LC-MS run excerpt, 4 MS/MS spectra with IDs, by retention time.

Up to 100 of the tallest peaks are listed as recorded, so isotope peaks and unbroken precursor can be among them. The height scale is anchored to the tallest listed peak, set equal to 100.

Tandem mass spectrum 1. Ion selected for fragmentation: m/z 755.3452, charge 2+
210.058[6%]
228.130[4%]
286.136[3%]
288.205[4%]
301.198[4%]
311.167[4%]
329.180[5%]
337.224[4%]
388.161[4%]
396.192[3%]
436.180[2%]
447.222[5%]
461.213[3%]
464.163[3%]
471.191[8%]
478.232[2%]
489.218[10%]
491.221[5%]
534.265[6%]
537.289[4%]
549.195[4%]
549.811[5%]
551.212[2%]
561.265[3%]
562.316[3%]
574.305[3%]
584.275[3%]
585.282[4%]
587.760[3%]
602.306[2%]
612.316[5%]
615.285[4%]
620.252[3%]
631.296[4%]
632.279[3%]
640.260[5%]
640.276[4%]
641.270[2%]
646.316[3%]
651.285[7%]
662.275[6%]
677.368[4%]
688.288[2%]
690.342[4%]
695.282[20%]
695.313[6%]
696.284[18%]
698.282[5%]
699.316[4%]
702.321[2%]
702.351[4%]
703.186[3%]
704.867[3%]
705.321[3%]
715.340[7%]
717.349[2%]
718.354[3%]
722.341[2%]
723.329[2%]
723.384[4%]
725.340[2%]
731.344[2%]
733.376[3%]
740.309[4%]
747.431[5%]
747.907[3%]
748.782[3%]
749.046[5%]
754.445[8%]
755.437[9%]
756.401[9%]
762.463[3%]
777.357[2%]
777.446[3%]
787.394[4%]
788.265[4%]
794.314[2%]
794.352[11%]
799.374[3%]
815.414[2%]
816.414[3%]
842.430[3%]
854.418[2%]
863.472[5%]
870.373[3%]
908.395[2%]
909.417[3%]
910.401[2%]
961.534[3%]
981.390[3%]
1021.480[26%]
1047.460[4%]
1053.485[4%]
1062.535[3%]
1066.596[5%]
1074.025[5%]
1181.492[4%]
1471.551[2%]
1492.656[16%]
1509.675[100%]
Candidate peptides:
1) LGGTC[Carbamidomethyl]LNVGC[Carbamidomethyl]M[Oxidation]PSK (0.99)
Marked peaks:
- 478.232: y4
- 695.282: y6
- 794.352: y7
- 908.395: y8
- 1021.480: y9
- 1181.492: y10
- 228.130: b3
- 329.180: b4
- 489.218: b5
- 602.306: b6
- 815.414: b8
- 461.213: y4-NH3
- 620.252: y5-H2O
- 311.167: b4-H2O
- 584.275: b6-H2O
- 699.316: b7-NH3
- 854.418: b9-H2O
- 574.305: a6
- 1509.675: parent
- 388.161: internal C[Carbamidomethyl]LN
- 464.163: internal VGC[Carbamidomethyl]M[Oxidation]
- 696.284: y6 13C

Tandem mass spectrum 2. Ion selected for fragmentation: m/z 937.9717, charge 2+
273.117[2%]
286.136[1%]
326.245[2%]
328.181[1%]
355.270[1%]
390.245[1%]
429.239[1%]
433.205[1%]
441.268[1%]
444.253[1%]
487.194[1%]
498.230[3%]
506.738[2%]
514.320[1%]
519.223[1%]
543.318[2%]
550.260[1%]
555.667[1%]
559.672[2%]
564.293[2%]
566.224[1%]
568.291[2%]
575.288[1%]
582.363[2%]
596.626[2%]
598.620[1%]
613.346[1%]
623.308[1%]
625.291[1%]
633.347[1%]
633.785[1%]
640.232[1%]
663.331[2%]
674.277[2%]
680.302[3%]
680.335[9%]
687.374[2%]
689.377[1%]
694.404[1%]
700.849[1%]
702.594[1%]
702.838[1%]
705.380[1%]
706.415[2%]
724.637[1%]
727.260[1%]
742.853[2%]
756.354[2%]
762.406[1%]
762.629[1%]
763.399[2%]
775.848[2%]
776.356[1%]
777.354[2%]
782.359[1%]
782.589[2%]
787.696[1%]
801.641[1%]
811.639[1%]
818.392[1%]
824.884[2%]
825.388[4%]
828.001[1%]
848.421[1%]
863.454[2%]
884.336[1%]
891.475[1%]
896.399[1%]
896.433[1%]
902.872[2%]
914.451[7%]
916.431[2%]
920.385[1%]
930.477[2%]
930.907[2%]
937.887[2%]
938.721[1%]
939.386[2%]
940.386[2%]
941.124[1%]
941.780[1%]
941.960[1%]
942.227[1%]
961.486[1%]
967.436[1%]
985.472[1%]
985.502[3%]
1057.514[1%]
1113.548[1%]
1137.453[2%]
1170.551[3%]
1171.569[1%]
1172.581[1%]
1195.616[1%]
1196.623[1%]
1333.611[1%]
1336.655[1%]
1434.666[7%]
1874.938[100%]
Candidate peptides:
1) IIVDTYGGAAPHGGGAFSGK (0.90)
Marked peaks:
- 623.308: y7
- 680.335: y8
- 914.451: y10
- 985.472: y11
- 1113.548: y13
- 1170.551: y14
- 1333.611: y15
- 1434.666: y16
- 824.884: y18^2
- 326.245: b3
- 441.268: b4
- 705.380: b6
- 762.406: b7
- 961.486: b10
- 1195.616: b12
- 896.433: y10-H2O
- 687.374: b6-H2O
- 1874.938: parent
- 825.388: y18^2 13C
- 1196.623: b12 13C

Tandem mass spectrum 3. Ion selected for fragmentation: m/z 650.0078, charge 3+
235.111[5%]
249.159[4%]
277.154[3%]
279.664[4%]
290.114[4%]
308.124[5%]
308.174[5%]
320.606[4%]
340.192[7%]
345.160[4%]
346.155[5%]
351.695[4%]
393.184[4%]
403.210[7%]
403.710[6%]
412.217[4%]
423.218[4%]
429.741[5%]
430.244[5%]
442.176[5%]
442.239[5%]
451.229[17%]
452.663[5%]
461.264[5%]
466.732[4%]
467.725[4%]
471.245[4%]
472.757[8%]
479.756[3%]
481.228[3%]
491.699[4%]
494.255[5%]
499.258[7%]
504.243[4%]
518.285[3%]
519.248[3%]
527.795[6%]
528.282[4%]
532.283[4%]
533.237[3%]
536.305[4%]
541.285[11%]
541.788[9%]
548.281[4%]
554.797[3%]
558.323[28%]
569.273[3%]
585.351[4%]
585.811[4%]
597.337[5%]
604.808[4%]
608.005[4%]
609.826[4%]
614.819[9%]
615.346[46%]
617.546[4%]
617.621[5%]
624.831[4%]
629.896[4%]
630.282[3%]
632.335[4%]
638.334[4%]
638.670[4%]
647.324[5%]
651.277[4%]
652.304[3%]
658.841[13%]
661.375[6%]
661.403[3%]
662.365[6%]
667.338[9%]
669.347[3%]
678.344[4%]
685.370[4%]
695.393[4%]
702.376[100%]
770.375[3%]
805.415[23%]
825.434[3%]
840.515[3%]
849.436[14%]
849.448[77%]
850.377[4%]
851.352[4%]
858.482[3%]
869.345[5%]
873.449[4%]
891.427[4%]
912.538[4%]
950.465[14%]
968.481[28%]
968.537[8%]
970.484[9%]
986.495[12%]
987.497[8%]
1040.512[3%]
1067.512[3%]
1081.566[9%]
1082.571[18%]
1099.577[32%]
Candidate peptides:
1) EPNKPIGSYLFSGPTGVGK (0.99)
Marked peaks:
- 461.264: y5
- 558.323: y6
- 279.664: y6^2
- 615.346: y7
- 308.174: y7^2
- 702.376: y8
- 351.695: y8^2
- 849.448: y9
- 340.192: b6^2
- 412.217: b8^2
- 986.495: b9
- 1099.577: b10
- 667.338: b12^2
- 597.337: y7-H2O
- 472.757: y10-H2O^2
- 554.797: y11-NH3^2
- 451.229: b4-H2O
- 548.281: b5-H2O
- 661.375: b6-H2O
- 805.415: b8-H2O
- 403.210: b8-H2O^2
- 968.481: b9-H2O
- 1081.566: b10-H2O
- 1082.571: b10-NH3
- 541.285: b10-H2O^2
- 614.819: b11-H2O^2
- 658.841: b12-NH3^2
- 249.159: internal YL-CO
- 277.154: internal YL
- 290.114: internal GSY-H2O
- 308.124: internal GSY
- 403.710: b8-H2O^2 13C
- 541.788: b10-H2O^2 13C
- 987.497: b9 13C

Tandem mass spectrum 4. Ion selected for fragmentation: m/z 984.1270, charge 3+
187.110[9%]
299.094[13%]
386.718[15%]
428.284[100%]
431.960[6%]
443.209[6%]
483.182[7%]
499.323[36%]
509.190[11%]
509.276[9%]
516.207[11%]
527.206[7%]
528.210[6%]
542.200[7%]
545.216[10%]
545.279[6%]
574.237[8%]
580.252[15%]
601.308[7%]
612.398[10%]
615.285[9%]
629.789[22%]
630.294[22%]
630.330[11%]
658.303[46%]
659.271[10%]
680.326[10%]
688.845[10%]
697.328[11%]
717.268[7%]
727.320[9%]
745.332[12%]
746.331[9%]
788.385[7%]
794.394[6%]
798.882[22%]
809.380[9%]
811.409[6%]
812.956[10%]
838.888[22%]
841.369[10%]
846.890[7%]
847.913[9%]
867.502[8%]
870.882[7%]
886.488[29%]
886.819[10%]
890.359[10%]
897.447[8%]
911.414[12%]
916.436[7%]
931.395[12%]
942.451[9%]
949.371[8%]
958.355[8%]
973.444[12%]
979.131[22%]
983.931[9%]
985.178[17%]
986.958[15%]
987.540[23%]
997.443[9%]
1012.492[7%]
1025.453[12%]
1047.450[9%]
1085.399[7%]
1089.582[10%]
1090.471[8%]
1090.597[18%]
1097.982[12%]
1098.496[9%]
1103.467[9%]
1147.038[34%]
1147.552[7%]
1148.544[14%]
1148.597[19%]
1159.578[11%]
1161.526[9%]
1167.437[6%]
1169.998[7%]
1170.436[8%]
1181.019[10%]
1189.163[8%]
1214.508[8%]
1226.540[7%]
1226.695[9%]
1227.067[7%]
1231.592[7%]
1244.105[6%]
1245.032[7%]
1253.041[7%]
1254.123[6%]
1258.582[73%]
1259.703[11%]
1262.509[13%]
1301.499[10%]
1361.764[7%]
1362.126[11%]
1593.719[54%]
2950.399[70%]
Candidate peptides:
1) VNDDTLSADDLVVSNGSC[Carbamidomethyl]TTNC[Carbamidomethyl]LAPIAK (0.99)
Marked peaks:
- 428.284: y4
- 499.323: y5
- 612.398: y6
- 386.718: y7^2
- 886.488: y8
- 987.540: y9
- 1593.719: y15
- 846.890: y16^2
- 1147.038: y22^2
- 1254.123: y24^2
- 545.216: b5
- 658.303: b6
- 745.332: b7
- 931.395: b9
- 1258.582: b12
- 1231.592: y11-NH3
- 527.206: b5-H2O
- 727.320: b7-H2O
- 443.209: internal DDLV
- 746.331: b7 13C

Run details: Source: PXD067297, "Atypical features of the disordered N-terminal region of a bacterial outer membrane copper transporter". This one is from Caulobacter vibrioides NA1000. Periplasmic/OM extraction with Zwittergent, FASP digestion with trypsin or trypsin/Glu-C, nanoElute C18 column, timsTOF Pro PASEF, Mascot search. The sample: strain: NA1000; medium: PYE. Proteins were digested with trypsin. The experiment used timsTOF Pro as its mass spectrometer.